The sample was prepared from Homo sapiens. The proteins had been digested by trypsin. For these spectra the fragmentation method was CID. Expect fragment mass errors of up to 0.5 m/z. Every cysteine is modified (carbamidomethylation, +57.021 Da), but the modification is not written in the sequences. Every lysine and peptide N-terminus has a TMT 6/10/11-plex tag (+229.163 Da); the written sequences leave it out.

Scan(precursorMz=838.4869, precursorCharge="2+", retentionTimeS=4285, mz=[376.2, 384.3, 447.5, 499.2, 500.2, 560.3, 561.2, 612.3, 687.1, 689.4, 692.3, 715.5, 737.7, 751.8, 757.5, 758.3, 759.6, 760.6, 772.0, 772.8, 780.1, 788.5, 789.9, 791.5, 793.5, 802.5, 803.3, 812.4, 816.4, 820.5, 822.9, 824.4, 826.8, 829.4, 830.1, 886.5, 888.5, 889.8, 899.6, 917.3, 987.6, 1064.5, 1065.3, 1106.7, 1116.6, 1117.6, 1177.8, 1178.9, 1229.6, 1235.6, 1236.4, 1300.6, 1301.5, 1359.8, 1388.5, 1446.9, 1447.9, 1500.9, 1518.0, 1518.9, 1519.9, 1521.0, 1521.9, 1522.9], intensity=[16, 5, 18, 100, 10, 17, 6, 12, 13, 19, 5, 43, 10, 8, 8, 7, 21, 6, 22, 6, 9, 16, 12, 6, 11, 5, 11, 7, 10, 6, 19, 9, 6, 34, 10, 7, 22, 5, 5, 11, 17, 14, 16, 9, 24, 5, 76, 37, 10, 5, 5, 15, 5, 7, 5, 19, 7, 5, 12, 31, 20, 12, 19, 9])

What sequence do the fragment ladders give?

Converting the precursor at m/z 838.4869 (2+) to neutral mass gives 1674.959 Da.

Reading the y ions from the C-terminus, with water plus a proton (19.018) as the start:
y1 376.2: +357.2 = K(+229.16)
y2 447.5: +71.3 = A
y3 560.3: +112.8 = L/I
y4 689.4: +129.1 = E
y5 788.5: +99.1 = V
y6 917.3: +128.8 = E
y7 1064.5: +147.2 = F
y8 1177.8: +113.3 = L/I
The whole peptide (MH+) lies 498.2 above the last y ion, matching a gap that fits L/I + R, after taking off the terminal +229.16 (order open)

b series, N-terminal end first, starting from the mass of a proton (1.007):
b2 384.3: +383.3 = a gap that fits G + P, after taking off the terminal +229.16 (order open)
b3 499.2: +114.9 = D
b4 612.3: +113.1 = L/I
b5 759.6: +147.3 = F
b6 888.5: +128.9 = E
b7 987.6: +99.1 = V
b8 1116.6: +129.0 = E
b9 1229.6: +113.0 = L/I
b10 1300.6: +71.0 = A
Taking water and the last b ion from MH+ leaves 357.4 = K(+229.16)

The steps fix <383.3>DLFEVELAK, where a mass stands for residues that they leave open. I and L are not distinguished.

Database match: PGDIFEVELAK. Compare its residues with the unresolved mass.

Gap 383.3 -> [TMT6plex]-PG (383.237)
Whole peptide: calculated 1674.960 Da, measured 1674.959.

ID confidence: 99%
Annotated peaks:
* 499.2 = b3
* 1177.8 = y8
* 1178.9 = y8 13C
* 829.4 = precursor-H2O^2
* 1116.6 = b8
* 888.5 = b6
* 759.6 = b5
* 689.4 = y4
* 447.5 = y2
* 560.3 = y3
* 987.6 = b7
* 788.5 = y5
* 376.2 = y1
* 1300.6 = b10
* 1064.5 = y7
* 612.3 = b4
* 917.3 = y6
* 1229.6 = b9
* 500.2 = b3 13C
* 561.2 = y3 13C
* 760.6 = b5 13C
* 1117.6 = b8 13C
* 1301.5 = b10 13C
* 899.6 = y6-H2O
* 384.3 = b2